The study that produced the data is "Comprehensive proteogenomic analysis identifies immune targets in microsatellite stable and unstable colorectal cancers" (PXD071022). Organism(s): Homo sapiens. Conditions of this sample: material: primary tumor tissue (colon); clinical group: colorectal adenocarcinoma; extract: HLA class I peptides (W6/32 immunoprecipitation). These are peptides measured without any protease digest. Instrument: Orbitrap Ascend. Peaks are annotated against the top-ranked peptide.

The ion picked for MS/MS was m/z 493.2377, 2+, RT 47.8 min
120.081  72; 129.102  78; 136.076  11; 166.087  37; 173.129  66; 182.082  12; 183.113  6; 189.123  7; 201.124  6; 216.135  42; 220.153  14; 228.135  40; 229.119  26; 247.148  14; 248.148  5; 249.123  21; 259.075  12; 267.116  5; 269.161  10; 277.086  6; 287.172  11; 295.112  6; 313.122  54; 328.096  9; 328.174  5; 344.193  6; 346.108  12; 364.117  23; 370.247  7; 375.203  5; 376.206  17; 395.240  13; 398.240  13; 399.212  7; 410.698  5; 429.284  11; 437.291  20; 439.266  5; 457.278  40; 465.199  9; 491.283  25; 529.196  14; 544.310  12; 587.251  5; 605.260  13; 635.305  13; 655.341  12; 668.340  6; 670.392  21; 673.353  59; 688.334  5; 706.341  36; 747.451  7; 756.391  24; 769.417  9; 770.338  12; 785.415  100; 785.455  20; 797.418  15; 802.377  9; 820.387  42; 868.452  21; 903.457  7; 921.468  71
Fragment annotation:
y(1) +F 166.09
y(2) +M(+15.99) 313.12
y(4) +SE 529.20
y(7) +AGI 770.34
b(2) +SK 216.14
b(3) +A 287.17
b(4) +G 344.19
b(5) +I 457.28
b(6) +S 544.31
b(7) +E 673.35
b(8) +M(+15.99) 820.39
b(8)²⁺ 410.70
y(2)-CH4SO 249.12
y(2)-H2O 295.11
y(4)-CH4SO 465.20
y(6)-CH4SO 635.31
y(7)-CH4SO 706.34
b(3)-H2O 269.16
b(5)-H2O 439.27
b(7)-H2O 655.34
b(7)-H2O²⁺ 328.17
b(8)-CH4SO 756.39
b(8)-H2O 802.38
a(5) 429.28
int(SEM(+15.99)-H2O) 346.11
int(SEM(+15.99)) 364.12
int(KAGI) 370.25
imm. F 120.08
Rank 1: SKAGISEM(+15.99)F, probability 99%
Formula: C42H68N10O15S; Theoretical neutral mass: 984.4586 Da; Mass error: +2.2 ppm; Bonds covered: 7 of 8; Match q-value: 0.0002; From protein: Cytoplasmic dynein 1 intermediate chain 2 (DYNC1I2, Q13409); Location: 464-472; Taxon: Homo sapiens; Order not fixed by the main ion series: S1-K2